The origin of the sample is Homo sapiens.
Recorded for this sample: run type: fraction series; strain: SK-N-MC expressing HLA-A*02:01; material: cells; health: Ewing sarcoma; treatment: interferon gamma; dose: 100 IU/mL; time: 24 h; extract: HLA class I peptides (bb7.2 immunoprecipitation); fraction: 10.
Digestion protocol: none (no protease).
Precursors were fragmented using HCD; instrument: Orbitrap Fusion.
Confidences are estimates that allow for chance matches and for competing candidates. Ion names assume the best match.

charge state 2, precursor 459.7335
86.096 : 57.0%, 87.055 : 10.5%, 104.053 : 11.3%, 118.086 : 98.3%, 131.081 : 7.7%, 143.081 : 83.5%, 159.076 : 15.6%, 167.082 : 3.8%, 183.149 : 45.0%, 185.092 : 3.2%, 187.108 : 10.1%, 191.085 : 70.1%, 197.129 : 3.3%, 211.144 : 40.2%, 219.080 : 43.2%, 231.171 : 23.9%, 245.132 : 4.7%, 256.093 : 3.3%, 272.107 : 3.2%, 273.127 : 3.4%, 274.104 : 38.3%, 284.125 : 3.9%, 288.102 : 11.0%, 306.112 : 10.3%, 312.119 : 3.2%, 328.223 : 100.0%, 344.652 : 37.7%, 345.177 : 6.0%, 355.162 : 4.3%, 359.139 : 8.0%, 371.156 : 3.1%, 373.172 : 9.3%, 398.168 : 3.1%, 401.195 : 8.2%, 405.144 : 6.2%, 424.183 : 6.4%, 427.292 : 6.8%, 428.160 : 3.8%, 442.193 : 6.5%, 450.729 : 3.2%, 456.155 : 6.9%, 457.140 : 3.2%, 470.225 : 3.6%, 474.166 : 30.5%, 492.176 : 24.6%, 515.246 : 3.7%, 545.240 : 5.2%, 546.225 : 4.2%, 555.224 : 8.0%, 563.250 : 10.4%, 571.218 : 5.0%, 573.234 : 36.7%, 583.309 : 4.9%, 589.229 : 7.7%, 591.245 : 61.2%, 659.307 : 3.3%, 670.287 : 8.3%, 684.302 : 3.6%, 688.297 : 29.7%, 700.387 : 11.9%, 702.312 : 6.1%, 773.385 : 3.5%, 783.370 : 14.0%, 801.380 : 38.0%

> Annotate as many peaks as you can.
118.09: y1 +V; 231.17: y2 +L; 328.22: y3 +P; 427.29: y4 +V; 700.39: y7 +SAD; 219.08: b2 +SM; 306.11: b3 +S; 492.18: b5 +AD; 591.25: b6 +V; 688.30: b7 +P; 801.38: b8 +L; 288.10: b3-H2O; 359.14: b4-H2O; 474.17: b5-H2O; 573.23: b6-H2O; 670.29: b7-H2O; 783.37: b8-H2O; 191.09: a2; 563.25: a6; 773.39: a8; 450.73: prec-H2O++; 131.08: int. SA-CO; 159.08: int. SA; 183.15: int. PL-CO; 197.13: int. VP; 211.14: int. PL; 256.09: int. SAD-H2O; 274.10: int. SAD; 373.17: int. SADV; 405.14: int. MSAD; 86.10: imm(L/I); 104.05: imm(M)

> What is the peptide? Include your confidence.
1. SMSADVPLV (very strong)

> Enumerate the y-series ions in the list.
y1, y2, y3, y4 and y7.

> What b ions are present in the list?
b2, b3, b5, b6, b7 and b8.

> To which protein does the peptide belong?
Proliferating cell nuclear antigen (PCNA, P12004), residues 228 to 236.